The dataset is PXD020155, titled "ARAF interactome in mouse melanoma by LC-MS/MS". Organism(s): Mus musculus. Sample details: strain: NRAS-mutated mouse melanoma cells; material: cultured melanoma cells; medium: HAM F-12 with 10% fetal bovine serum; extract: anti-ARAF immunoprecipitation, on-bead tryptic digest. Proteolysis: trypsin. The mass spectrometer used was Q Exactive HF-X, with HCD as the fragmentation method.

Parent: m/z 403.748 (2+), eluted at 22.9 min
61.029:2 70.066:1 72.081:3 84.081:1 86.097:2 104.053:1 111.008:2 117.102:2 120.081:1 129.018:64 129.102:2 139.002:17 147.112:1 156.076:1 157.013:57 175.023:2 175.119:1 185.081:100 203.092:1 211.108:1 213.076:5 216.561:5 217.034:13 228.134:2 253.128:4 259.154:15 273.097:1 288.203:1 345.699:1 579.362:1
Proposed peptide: LNPPPLR
Match probability: 85%
Modifications: none
Theoretical neutral mass: 805.4810 Da
Cleavages seen: 3 of 6
Protein's organism: Mus musculus
Peak identities:
imm. P 70.07
imm. L/I 86.10
y1 175.12
b2-NH3 211.11
b2 228.13
y2 288.20
y5 579.36